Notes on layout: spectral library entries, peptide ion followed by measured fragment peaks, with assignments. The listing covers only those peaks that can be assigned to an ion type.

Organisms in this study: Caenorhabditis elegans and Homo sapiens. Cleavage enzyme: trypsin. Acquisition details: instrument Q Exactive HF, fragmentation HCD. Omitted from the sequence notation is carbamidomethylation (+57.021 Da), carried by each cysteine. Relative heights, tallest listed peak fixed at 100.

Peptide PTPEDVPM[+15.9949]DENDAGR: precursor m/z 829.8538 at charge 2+
171.113 | 21% a2+ / 175.119 | 27% y1+ / 181.098 | 9% b2-H2O+ / 199.107 | 29% b2+ / 303.178 | 23% y3+
342.128 | 75% internal-PED / 441.197 | 44% internal-PEDV / 510.706 | 28% y9++ / 540.233 | 9% b5+ / 621.281 | 10% b6-H2O+
661.295 | 14% y6+ / 698.802 | 17% y13-CH4SO++ / 730.801 | 26% y13++ / 776.321 | 7% y7+ / 956.410 | 70% y9-CH4SO+
1020.408 | 100% y9+ / 1119.464 | 9% y10+ / 1234.494 | 10% y11+ / 1396.598 | 13% y13-CH4SO+ / 1460.572 | 15% y13+
Confidence: almost certain

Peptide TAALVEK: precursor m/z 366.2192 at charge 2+
72.081 | 40% immonium V / 74.061 | 41% a1+ / 84.045 | 17% immonium E-H2O / 84.081 | 25% immonium K-NH3 / 86.097 | 100% immonium L/I
102.055 | 8% immonium E / 115.087 | 4% internal-AA-CO / 129.102 | 32% y1-H2O+ / 130.087 | 17% y1-NH3+ / 143.082 | 4% internal-AA
145.097 | 77% a2+ / 147.113 | 33% y1+ / 155.082 | 4% b2-H2O+ / 157.133 | 20% internal-AL-CO / 173.093 | 31% b2+
185.128 | 14% internal-AL / 201.124 | 18% internal-VE-CO / 213.160 | 4% internal-LV / 229.118 | 8% internal-VE / 244.130 | 5% b3+
256.166 | 9% internal-AAL / 258.145 | 19% y2-H2O+ / 276.155 | 18% y2+ / 284.197 | 9% internal-ALV / 375.225 | 14% y3+
488.308 | 9% y4+ / 559.347 | 15% y5+ / 630.379 | 9% y6+
Confidence: almost certain

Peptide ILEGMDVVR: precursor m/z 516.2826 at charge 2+
72.081 | 5% immonium V / 84.045 | 5% immonium E-H2O / 86.097 | 100% immonium L/I / 102.055 | 6% immonium E / 104.054 | 1% immonium M
112.087 | 1% immonium R-NH3 / 158.093 | 2% y1-NH3+ / 175.119 | 18% y1+ / 199.181 | 52% a2+ / 215.139 | 4% internal-LE-CO
227.175 | 17% b2+ / 243.134 | 5% internal-LE / 257.161 | 3% y2-NH3+ / 274.186 | 3% y2+ / 300.158 | 1% internal-LEG
304.097 | 2% internal-GMD / 356.226 | 1% y3-NH3+ / 373.256 | 13% y3+ / 433.140 | 1% internal-EGMD / 471.258 | 1% y4-NH3+
488.281 | 6% y4+ / 619.324 | 3% y5+ / 676.346 | 25% y6+ / 787.379 | 7% y7-H2O+ / 805.388 | 43% y7+
918.474 | 14% y8+
Confidence: almost certain